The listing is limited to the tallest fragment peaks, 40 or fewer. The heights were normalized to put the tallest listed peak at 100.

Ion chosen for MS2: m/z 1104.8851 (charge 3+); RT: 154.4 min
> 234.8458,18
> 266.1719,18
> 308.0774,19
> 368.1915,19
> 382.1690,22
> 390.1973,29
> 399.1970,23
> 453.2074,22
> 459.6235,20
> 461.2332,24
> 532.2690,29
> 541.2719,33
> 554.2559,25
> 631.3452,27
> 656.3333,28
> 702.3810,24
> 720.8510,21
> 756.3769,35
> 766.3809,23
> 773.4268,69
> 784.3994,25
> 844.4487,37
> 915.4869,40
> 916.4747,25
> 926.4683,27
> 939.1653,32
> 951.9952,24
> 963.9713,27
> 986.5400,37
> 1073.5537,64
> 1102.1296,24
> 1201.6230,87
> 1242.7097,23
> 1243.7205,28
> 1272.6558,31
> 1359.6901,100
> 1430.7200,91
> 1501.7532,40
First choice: AGAAQAAATAAASQVAEAATGAAASAQSAAAAAVAAAGDK
Certainty: strong
Mods: none | Calculated mass: 3311.6342 Da | Bond coverage: 19 of 39 | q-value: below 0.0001 | Taxon: Chlamydomonas reinhardtii | Neutral mass: 3311.633 Da | Residues the ladder does not order: A1-Q5, A8-A10, S13-A22, A37-K40
Peak identities: 382.1690: b5-NH3 | 390.1973: y4 | 399.1970: b5 | 453.2074: b6-NH3 | 461.2332: y5 | 532.2690: y6 | 541.2719: b7 | 631.3452: y7 | 702.3810: y8 | 756.3769: y9-NH3 | 766.3809: b10-H2O | 773.4268: y9 | 784.3994: b10 | 844.4487: y10 | 915.4869: y11 | 926.4683: b12 | 986.5400: y12 | 1073.5537: y13 | 1201.6230: y14 | 1272.6558: y15 | 1359.6901: y16 | 1430.7200: y17 | 1501.7532: y18

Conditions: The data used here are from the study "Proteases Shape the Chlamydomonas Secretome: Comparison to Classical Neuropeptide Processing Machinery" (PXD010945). Sample source (organism): Chlamydomonas reinhardtii. Experimental condition: material: soluble secretome of mating gametes; extract: SDS-PAGE gel slice, tryptic digest. Proteolytic enzyme: trypsin. MS/MS acquired on Orbitrap Fusion.